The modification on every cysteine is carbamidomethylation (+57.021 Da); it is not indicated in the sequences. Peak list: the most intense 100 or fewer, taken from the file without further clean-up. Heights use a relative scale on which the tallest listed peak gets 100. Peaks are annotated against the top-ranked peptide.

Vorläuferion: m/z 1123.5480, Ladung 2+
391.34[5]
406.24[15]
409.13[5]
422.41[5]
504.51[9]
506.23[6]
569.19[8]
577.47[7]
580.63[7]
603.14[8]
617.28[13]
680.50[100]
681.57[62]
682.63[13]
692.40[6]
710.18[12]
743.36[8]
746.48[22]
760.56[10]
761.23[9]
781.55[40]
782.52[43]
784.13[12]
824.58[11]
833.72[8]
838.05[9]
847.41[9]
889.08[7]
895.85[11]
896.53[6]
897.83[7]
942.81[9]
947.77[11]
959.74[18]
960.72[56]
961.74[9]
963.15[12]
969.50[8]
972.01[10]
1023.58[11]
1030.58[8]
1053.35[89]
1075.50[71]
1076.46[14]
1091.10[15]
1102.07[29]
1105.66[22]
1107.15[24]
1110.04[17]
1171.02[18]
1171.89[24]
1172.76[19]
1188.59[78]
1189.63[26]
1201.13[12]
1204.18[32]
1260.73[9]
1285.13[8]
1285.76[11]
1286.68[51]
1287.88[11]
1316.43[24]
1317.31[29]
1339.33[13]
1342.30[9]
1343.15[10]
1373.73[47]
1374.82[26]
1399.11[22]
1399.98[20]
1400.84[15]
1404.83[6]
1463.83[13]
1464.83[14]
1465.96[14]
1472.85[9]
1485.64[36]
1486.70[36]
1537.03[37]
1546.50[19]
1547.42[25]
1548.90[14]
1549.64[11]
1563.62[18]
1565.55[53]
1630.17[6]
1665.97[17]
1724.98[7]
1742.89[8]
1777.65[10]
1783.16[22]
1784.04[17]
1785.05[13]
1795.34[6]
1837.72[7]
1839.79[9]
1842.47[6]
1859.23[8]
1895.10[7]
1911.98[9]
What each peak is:
- y3 +TDR, 391.34
- y4 +I, 504.51
- y5 +I, 617.28
- y6 +E, 746.48
- y8 +TI, 960.72
- y9 +D, 1075.50
- y10 +I, 1188.59
- y12 +GK, 1373.73
- y13 +Y, 1537.03
- y14 +E, 1665.97
- y14 2+, 833.72
- y17 2+ +YFE, 1053.35
- b5, 710.18
- b10, 1286.68
- b14, 1742.89
- y15-H2O 2+, 889.08
- b5-H2O, 692.40
- b14-H2O, 1724.98
- a8, 1030.58
- y8 isotope, 961.74
- y9 isotope, 1076.46
- y10 isotope, 1189.63
- y12 isotope, 1374.82
Peptide: [Delta:H(2)C(2)]-DYFEEYGKIDTIEIITDR
Certainty: 75%
Also possible: none
Observed mass: 2245.081 Da

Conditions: Taxon: Homo sapiens. Sample details: strain: MCF-7; material: cells; extract: immunoprecipitate, in-gel trypsin digest. Proteins were digested with trypsin. Fragments were measured at unit resolution, so match them within 0.5 m/z.